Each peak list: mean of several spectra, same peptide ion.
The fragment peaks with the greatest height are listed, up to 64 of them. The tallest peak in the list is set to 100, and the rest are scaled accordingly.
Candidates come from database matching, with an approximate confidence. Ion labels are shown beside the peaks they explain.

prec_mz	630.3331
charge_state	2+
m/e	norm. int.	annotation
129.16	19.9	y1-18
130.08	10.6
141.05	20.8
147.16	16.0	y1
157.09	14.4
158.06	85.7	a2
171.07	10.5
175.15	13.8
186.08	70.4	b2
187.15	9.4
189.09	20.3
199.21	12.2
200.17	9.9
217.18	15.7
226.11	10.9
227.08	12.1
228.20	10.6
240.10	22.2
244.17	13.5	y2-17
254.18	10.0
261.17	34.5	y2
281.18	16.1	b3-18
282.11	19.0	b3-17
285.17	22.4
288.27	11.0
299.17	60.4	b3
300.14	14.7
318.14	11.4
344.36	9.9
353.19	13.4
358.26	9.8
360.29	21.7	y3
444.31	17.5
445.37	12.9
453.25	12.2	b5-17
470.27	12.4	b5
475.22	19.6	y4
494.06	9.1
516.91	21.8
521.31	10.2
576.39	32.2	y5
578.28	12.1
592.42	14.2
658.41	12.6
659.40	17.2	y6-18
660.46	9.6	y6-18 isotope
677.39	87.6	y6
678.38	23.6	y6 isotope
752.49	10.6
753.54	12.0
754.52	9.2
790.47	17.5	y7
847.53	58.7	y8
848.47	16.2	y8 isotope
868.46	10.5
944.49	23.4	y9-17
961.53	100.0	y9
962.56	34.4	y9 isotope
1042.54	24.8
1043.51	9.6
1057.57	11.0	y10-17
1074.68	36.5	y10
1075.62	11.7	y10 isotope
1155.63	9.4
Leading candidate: NALNGITTDVNK
Match confidence: 0.99
Next best: none
Modifications: none; Elemental formula: C52H90N16O20; Calculated monoisotopic mass: 1258.6517 Da; Share of listed intensity explained: 64%; Order taken from the database: N1-A2

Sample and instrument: Biological source: Zea mays. Fragmentation used: HCD. Fragment tolerance: 0.5 m/z.